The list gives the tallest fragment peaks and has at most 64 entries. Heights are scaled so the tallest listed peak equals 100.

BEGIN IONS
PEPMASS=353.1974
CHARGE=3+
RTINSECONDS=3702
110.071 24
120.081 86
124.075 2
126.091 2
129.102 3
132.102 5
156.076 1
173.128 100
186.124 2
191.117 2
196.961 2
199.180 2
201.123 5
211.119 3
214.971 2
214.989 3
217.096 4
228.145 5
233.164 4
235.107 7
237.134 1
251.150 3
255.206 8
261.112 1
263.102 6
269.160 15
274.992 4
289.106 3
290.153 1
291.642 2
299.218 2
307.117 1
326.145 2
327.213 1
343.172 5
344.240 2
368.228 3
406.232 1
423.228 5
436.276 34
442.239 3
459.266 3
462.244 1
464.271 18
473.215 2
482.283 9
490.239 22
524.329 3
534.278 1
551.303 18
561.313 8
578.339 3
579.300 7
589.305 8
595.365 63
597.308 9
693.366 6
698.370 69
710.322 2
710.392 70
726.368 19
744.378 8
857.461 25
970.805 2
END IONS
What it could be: {"SLFDARVHL": "99%"}
PTMs: none
Monoisotopic mass: 1056.5716 Da
Precursor mass error: -1.2 ppm
Matched intensity: 64%
Backbone bonds with an ion: 7 of 8
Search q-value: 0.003
Neutral mass: 1056.570 Da
Residues whose order the peaks leave open: S1-L2
Labelled peaks: [(110.071, "immonium H"), (120.081, "immonium F"), (132.102, "y1"), (173.128, "a2"), (201.123, "b2"), (228.145, "int. AR"), (235.107, "int. FD-CO"), (237.134, "int. VH"), (251.150, "y2-H2O"), (263.102, "int. FD"), (269.160, "y2"), (327.213, "int. ARV"), (343.172, "int. DAR"), (368.228, "y3"), (442.239, "int. DARV"), (464.271, "int. ARVH"), (490.239, "int. FDAR"), (524.329, "y4"), (578.339, "y5-NH3"), (595.365, "y5"), (693.366, "y6-NH3"), (710.392, "y6"), (857.461, "y7")]

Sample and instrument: Which protease was used? None; the peptides were measured undigested. Instrument for these spectra: Orbitrap Fusion Lumos.